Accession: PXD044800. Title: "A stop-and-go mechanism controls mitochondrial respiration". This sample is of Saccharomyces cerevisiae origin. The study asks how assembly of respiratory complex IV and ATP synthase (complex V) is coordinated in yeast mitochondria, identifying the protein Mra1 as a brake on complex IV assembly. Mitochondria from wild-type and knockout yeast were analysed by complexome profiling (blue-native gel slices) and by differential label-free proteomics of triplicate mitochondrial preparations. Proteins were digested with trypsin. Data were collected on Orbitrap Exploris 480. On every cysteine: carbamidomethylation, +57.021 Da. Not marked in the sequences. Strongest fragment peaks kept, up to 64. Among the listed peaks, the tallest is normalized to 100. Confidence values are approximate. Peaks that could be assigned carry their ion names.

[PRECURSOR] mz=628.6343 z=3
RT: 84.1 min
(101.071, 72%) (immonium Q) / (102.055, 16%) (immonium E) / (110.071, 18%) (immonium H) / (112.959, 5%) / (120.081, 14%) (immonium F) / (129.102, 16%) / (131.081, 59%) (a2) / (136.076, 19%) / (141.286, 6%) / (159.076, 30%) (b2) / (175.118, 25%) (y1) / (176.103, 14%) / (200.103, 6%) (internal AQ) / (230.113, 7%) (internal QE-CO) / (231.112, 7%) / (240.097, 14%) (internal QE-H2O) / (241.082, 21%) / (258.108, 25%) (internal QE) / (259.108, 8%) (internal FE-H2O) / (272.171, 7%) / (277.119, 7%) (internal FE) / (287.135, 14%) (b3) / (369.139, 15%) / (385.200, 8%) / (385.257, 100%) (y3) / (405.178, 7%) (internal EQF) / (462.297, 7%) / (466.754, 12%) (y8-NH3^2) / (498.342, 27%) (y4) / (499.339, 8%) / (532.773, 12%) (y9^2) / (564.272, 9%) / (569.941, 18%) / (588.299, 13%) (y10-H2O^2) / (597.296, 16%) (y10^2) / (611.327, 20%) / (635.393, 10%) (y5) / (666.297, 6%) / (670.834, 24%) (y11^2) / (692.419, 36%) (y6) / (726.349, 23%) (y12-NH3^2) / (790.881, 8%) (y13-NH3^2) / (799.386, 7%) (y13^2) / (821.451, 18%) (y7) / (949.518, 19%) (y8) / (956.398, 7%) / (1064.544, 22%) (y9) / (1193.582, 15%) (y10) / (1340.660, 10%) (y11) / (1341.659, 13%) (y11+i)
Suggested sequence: SAQEQFEDQEGHIPLR, probability 0.99
Chemical formula: C80H122N24O29 | Calculated monoisotopic mass: 1882.8810 Da | Mass error: +0.1 ppm | Intensity explained: 79% | Bond coverage: 12 of 15 | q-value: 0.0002 | Source protein: Protein SOV1, mitochondrial (SOV1, Q04748) | Residues: 171-186 | Protein's organism: Saccharomyces cerevisiae | Residues the ladder does not order: S1-A2, E4-Q5, P14-L15